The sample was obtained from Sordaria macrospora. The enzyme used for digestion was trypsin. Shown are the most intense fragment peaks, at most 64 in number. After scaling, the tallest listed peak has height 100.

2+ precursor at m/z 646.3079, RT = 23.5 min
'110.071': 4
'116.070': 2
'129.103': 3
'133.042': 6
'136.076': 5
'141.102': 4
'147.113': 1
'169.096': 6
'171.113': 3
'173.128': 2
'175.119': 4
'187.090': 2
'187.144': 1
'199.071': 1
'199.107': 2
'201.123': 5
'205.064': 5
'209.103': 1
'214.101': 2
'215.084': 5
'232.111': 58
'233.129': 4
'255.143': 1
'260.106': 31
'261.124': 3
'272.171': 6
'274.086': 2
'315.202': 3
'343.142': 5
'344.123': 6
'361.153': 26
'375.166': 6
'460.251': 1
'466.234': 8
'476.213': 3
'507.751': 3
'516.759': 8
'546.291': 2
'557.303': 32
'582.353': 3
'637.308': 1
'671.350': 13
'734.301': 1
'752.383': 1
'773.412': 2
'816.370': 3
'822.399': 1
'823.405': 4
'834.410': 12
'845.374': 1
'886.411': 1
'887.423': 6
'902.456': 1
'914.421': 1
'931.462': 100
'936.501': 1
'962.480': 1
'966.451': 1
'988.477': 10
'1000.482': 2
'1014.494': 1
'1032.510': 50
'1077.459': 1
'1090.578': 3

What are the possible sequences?
1. C(+57.02)VTPYNPSTPR: 99%

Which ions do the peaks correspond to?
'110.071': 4 n/a
'116.070': 2 n/a
'129.103': 3 n/a
'133.042': 6 a1
'136.076': 5 imm(Y)
'141.102': 4 n/a
'147.113': 1 n/a
'169.096': 6 n/a
'171.113': 3 int. TP-28
'173.128': 2 int. VT-28
'175.119': 4 y1
'187.090': 2 n/a
'187.144': 1 n/a
'199.071': 1 n/a
'199.107': 2 int. TP
'201.123': 5 int. VT
'205.064': 5 n/a
'209.103': 1 n/a
'214.101': 2 n/a
'215.084': 5 n/a
'232.111': 58 a2
'233.129': 4 int. PY-28
'255.143': 1 y2-17
'260.106': 31 b2
'261.124': 3 int. PY
'272.171': 6 y2
'274.086': 2 n/a
'315.202': 3 n/a
'343.142': 5 b3-18
'344.123': 6 n/a
'361.153': 26 b3
'375.166': 6 int. PYN
'460.251': 1 y4
'466.234': 8 y8(2+)
'476.213': 3 int. TPYN
'507.751': 3 y9-18(2+)
'516.759': 8 y9(2+)
'546.291': 2 n/a
'557.303': 32 y5
'582.353': 3 n/a
'637.308': 1 parent-18(2+)
'671.350': 13 y6
'734.301': 1 n/a
'752.383': 1 n/a
'773.412': 2 n/a
'816.370': 3 n/a
'822.399': 1 n/a
'823.405': 4 n/a
'834.410': 12 y7
'845.374': 1 n/a
'886.411': 1 n/a
'887.423': 6 n/a
'902.456': 1 n/a
'914.421': 1 n/a
'931.462': 100 y8
'936.501': 1 n/a
'962.480': 1 n/a
'966.451': 1 n/a
'988.477': 10 n/a
'1000.482': 2 n/a
'1014.494': 1 y9-18
'1032.510': 50 y9
'1077.459': 1 n/a
'1090.578': 3 n/a